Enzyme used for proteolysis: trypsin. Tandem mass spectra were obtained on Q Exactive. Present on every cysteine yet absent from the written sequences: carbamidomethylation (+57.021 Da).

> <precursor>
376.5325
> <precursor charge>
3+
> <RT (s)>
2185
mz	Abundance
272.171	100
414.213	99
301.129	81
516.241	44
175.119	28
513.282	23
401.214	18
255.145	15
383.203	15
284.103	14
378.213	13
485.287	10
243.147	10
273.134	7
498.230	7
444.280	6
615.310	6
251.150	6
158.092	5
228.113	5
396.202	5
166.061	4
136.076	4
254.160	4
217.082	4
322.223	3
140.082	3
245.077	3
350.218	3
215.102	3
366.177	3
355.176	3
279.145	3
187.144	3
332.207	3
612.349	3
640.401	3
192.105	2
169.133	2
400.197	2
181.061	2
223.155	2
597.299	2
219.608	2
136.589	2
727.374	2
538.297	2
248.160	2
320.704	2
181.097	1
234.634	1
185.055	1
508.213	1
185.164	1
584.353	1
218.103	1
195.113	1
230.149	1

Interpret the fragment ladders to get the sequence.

The uncharged mass of the precursor at m/z 376.5325 (3+) is 1126.576 Da.

In the y series, reading runs from the C-terminus and begins at water plus a proton (19.018):
y1 175.119: +156.101 = R
y2 272.171: +97.052 = P
y3 401.214: +129.043 = E
y4 516.241: +115.027 = D
y5 615.310: +99.069 = V
Last y ion to MH+: 512.27 = a gap that this step does not resolve

b ladder, read from the N-terminal end, beginning with a proton (1.007):
b2 301.129: +300.122 = tentatively H + Y, or N + W, order unknown
b3 414.213: +113.084 = L/I
b4 513.282: +99.069 = V
b5 612.349: +99.067 = V
b6 727.374: +115.025 = D
From the final b ion to the whole peptide (MH+ minus water): 382.20 = a gap that this step does not resolve

Reading, N- to C-terminus: [gap 300.122]LVVDEPR (unresolved stretches are given as masses). L stands for leucine or isoleucine, which have the same mass.

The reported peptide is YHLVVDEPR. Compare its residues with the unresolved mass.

YH weighs 300.122, for the gap of 300.122.
Its calculated mass is 1126.577 Da, and the precursor gives 1126.576.

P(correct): 0.99
Ion assignments: 136.076 imm Y, 136.589 y2^2, 158.092 y1-NH3, 175.119 y1, 192.105 y3-H2O^2, 215.102 int. VD, 217.082 int. DE-CO, 223.155 int. HL-CO, 245.077 int. DE, 251.150 int. HL, 254.160 y2-H2O, 255.145 y2-NH3, 272.171 y2, 273.134 a2, 301.129 b2, 350.218 int. HLV, 383.203 y3-H2O, 396.202 b3-H2O, 401.214 y3, 414.213 b3, 485.287 a4, 498.230 y4-H2O, 513.282 b4, 516.241 y4, 584.353 a5, 597.299 y5-H2O, 612.349 b5, 615.310 y5, 727.374 b6